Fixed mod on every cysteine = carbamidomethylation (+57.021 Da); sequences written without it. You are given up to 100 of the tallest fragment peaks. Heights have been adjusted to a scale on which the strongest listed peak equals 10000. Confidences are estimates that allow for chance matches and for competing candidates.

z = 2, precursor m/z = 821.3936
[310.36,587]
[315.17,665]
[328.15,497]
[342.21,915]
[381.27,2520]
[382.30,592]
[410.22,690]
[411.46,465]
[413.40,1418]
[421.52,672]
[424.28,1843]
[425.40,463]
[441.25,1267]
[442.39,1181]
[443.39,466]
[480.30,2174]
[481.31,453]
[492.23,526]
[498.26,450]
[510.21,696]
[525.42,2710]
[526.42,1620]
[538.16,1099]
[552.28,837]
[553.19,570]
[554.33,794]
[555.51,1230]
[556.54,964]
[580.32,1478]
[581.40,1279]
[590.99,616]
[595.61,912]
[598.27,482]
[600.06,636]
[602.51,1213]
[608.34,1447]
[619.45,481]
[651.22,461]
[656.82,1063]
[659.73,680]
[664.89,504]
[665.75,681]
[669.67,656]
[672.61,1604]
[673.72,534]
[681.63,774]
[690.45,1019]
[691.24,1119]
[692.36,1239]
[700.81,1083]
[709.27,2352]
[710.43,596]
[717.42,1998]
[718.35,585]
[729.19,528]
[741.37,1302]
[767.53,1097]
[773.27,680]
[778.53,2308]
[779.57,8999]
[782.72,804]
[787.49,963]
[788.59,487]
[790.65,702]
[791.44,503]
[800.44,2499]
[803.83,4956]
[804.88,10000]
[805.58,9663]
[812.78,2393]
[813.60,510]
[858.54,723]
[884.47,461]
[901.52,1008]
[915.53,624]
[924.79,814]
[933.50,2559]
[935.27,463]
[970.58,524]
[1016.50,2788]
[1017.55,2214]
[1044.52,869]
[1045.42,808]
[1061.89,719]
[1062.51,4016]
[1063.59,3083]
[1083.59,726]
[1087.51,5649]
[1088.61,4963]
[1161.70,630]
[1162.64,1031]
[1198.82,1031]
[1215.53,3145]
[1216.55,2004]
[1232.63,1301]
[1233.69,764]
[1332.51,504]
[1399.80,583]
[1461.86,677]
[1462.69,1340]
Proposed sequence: IEALQADNDFTNER(+6), secure, 99%
Modified residues: a heavy SILAC label on R14 | Theoretical neutral mass: 1640.7738 Da | Bond coverage: 11 of 13 | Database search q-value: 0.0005 | Protein match: Sarcolemmal membrane-associated protein (Slmap, Q3URD3) | Protein positions: 360-373 | Precursor neutral mass: 1640.773 Da | Order not fixed by the main ion series: I1-E2, E13-R14
Peak labels: 310.36 y2, 424.28 y3, 425.40 y3 iso1, 525.42 y4, 555.51 b5, 608.34 b6-H2O or y10^2+, 664.89 y11^2+, 741.37 b7, 787.49 y6, 788.59 y6 iso1, 884.47 y7-NH3, 901.52 y7, 970.58 b9, 1016.50 y8, 1017.55 y8 iso1, 1087.51 y9, 1215.53 y10, 1216.55 y10 iso1, 1399.80 y12

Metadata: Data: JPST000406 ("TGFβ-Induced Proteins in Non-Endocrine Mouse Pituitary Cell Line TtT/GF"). This one is from Mus musculus. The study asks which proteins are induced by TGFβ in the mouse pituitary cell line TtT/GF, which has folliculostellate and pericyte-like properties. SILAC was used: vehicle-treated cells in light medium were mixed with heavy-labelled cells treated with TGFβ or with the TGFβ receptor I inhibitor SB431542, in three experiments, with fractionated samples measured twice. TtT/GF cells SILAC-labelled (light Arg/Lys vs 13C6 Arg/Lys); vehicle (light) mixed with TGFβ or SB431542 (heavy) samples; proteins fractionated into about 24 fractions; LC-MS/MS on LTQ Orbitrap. Conditions of this sample: strain: TtT/GF; material: cultured cells; silac mix: vehicle (light) and SB431542 TGFβ receptor I inhibitor (heavy); fraction: fraction 2. Proteolysis: trypsin. Instrument of acquisition: LTQ Orbitrap. Expect fragment mass errors of up to 0.5 m/z.